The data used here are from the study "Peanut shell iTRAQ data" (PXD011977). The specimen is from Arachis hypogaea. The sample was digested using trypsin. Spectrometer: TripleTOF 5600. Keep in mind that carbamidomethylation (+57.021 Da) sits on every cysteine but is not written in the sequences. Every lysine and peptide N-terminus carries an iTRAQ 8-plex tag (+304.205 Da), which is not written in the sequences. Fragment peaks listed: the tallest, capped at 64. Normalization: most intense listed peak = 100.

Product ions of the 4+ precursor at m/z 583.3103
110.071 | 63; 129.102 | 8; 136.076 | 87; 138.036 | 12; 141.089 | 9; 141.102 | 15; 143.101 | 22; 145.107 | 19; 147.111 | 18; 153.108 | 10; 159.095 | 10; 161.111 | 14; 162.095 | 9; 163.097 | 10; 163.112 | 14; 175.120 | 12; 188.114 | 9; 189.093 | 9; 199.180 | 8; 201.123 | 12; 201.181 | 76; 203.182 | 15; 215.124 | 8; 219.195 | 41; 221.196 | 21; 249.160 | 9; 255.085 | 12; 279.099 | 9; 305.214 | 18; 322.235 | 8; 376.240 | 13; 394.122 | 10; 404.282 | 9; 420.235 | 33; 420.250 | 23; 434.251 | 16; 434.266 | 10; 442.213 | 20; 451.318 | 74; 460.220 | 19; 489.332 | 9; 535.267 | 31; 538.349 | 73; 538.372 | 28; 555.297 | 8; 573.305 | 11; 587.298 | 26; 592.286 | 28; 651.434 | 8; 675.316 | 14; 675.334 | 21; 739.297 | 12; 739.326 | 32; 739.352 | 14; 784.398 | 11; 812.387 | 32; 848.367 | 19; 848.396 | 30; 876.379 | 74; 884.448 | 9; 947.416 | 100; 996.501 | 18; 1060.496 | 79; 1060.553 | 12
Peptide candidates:
1. DN(+0.98)GM(+15.99)HALIIYDDLSK: secure
Chemical formula: C88[13C]14H164N24[15N]2O33S
Precursor error: +1.5 ppm
Intensity explained: 53%
Taxon: Arachis hypogaea
Neutral mass: 2329.212 Da
Order not fixed by the main ion series: I9-D12
Fragment ions: y1 451.318 | y2 538.349 | y3 651.434 | b1 420.235 | b2 535.267 | b3 592.286 | b4 739.326 | b5 876.379 | b6 947.416 | b7 1060.496 | b8++ 587.298 | b5-CH4SO 812.387 | b7-CH4SO 996.501 | internal-LS 201.123 | internal-YD 279.099 | internal-YDD 394.122 | imm(H) 110.071 | imm(Y) 136.076 | intact tag 305.214